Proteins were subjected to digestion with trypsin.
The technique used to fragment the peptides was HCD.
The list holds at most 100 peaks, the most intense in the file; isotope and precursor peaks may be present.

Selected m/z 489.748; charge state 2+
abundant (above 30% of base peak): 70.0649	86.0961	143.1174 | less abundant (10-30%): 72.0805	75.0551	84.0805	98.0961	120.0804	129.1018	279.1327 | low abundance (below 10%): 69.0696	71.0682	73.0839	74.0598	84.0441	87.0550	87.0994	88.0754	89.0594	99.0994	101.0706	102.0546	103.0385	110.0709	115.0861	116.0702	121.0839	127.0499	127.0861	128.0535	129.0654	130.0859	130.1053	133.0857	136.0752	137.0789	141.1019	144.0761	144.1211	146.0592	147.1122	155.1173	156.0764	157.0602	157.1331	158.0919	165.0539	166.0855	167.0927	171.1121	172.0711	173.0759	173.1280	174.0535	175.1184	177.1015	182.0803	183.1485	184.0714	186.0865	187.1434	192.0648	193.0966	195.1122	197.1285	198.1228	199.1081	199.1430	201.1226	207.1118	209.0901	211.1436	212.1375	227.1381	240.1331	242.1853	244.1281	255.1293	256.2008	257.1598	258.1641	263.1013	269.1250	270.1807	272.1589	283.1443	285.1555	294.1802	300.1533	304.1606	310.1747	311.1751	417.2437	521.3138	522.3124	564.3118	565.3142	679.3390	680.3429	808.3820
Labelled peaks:
* 175.1184 = y1 +R
* 304.1606 = y2 +E
* 417.2437 = y3 +L
* 564.3118 = y4 +F
* 679.3390 = y5 +D
* 808.3820 = y6 +E
* 171.1121 = b1 +(cam)-I
* 300.1533 = b2 +E
* 158.0919 = y1-17
* 143.1174 = a1
* 272.1589 = a2
* 263.1013 = internal DF
* 84.0441 = Imm-E-18
* 86.0961 = Imm-L/I
* 102.0546 = Imm-E
* 120.0804 = Imm-F
* 87.0994 = Imm-L/I+i
* 121.0839 = Imm-F+i
* 144.1211 = a1+i
* 565.3142 = y4+i
* 680.3429 = y5+i
Interpretation: (cam)-IEDFLER
Confidence in the match: 75%
Runners-up: none in contention
Precursor neutral mass: 977.481 Da